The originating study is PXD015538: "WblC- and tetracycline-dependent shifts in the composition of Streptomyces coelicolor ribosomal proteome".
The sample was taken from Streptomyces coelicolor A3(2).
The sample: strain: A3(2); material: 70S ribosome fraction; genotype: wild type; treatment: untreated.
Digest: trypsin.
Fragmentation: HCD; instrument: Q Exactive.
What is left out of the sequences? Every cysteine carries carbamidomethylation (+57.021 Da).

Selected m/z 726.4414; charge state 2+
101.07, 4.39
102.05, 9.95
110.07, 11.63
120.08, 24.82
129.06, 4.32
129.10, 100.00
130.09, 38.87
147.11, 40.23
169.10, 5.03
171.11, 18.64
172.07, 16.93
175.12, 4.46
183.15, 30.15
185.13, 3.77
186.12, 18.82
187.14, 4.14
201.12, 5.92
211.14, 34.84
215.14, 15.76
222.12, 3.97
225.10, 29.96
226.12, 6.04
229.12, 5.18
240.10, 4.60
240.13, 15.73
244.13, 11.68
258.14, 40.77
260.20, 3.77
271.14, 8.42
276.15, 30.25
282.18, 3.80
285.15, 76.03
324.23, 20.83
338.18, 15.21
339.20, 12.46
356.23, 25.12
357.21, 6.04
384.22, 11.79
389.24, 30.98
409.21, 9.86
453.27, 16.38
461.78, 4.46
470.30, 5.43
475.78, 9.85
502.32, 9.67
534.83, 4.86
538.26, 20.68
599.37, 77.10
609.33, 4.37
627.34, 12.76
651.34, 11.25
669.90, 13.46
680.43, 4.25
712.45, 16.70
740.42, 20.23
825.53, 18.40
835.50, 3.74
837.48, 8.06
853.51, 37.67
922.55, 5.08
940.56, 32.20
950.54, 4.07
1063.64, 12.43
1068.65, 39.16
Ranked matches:
  IGNVKDLLPLLEK (prob. 99%)
Monoisotopic mass: 1450.8759 Da; Precursor error: -5.3 ppm; Backbone bonds with an ion: 12 of 12; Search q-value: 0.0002; Observed mass: 1450.868 Da; Residues whose order the peaks leave open: none
Interpreted peaks:
147.11: y1
276.15: y2
389.24: y3
502.32: y4
599.37: y5
712.45: y6
825.53: y7
940.56: y8
1068.65: y9
534.83: y9^2+
669.90: y12^2+
171.11: b2
285.15: b3
384.22: b4
627.34: b6
740.42: b7
853.51: b8
475.78: b9^2+
1063.64: b10
129.10: y1-H2O
130.09: y1-NH3
258.14: y2-H2O
922.55: y8-H2O
461.78: y8-H2O^2+
609.33: b6-H2O
835.50: b8-H2O
356.23: a4
172.07: internal GN
183.15: internal LP-CO
201.12: internal DL-CO
211.14: internal LP
229.12: internal DL
244.13: internal KD
271.14: internal GNV
324.23: internal LLP
357.21: internal KDL
453.27: internal PLLE
470.30: internal KDLL
102.05: imm(E)